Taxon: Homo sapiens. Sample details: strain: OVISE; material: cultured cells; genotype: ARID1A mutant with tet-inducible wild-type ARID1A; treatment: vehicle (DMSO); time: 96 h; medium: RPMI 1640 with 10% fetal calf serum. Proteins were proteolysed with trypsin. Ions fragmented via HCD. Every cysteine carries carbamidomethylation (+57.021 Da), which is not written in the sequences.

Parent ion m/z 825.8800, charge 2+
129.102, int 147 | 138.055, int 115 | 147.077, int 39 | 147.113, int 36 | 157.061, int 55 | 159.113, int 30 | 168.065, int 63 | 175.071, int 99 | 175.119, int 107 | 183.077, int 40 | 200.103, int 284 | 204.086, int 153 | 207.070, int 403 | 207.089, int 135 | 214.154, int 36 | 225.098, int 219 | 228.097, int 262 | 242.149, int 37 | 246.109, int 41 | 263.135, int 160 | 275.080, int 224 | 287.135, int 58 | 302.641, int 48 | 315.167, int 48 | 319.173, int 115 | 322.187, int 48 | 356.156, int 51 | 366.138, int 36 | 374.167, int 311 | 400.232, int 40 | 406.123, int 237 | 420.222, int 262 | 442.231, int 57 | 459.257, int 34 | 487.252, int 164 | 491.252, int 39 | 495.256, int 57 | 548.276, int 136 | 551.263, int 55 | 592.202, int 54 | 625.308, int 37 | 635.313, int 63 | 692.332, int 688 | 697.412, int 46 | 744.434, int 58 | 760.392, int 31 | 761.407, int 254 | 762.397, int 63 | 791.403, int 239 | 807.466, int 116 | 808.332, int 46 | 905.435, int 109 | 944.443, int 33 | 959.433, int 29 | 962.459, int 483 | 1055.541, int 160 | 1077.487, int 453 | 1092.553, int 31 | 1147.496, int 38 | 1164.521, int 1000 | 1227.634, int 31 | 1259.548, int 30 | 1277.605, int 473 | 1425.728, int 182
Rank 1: SSAQLSDGNVGSGATGSR
P(correct): 0.90
Modified residues: none; Matched intensity: 62%; Backbone bonds with an ion: 15 of 17
Peak identities: a(2) at 147.077; b(2)-H2O at 157.061; b(2) at 175.071; y(1) at 175.119; int(AQ) at 200.103; int(QL-CO) at 214.154; b(3)-H2O at 228.097; int(QL) at 242.149; b(3) at 246.109; int(SAQ) at 287.135; y(3) at 319.173; b(4)-H2O at 356.156; b(4) at 374.167; y(4) at 420.222; a(5) at 459.257; b(5) at 487.252; y(5) at 491.252; y(6) at 548.276; y(7) at 635.313; y(8) at 692.332; y(9) at 791.403; y(10) at 905.435; y(11)-H2O at 944.443; b(10) at 959.433; y(11) at 962.459; y(12) at 1077.487; y(13)-NH3 at 1147.496; y(13) at 1164.521; y(14) at 1277.605